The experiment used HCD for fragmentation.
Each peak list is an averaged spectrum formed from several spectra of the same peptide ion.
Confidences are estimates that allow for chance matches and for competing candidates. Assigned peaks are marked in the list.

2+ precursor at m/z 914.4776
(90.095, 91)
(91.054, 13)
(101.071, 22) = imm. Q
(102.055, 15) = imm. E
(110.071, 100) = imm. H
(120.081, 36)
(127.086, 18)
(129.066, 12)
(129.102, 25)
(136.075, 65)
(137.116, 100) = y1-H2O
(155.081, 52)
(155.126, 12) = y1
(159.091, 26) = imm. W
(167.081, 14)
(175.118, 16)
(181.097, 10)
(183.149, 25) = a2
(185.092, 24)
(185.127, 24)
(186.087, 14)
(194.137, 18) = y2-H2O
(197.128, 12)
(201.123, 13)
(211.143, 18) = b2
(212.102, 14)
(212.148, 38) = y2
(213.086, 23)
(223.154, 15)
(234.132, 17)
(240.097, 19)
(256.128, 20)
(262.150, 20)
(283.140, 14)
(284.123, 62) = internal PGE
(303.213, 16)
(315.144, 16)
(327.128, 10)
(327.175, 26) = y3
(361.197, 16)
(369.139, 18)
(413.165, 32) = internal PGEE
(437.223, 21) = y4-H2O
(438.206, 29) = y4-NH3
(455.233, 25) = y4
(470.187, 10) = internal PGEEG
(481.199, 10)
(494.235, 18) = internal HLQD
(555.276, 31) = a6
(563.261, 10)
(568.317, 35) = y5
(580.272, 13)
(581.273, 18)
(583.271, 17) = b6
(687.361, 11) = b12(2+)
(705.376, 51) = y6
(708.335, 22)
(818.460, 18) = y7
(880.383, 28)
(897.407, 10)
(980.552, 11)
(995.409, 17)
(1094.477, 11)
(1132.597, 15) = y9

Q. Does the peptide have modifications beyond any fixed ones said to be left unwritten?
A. Yes, the following: a heavy SILAC label on K16.

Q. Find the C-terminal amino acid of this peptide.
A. The residue is lysine (K).

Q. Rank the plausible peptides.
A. LPGEEGLWQIHLQDGK(+8) [confident, 99%]

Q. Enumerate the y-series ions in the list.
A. y1, y2, y3, y4, y5, y6, y7 and y9.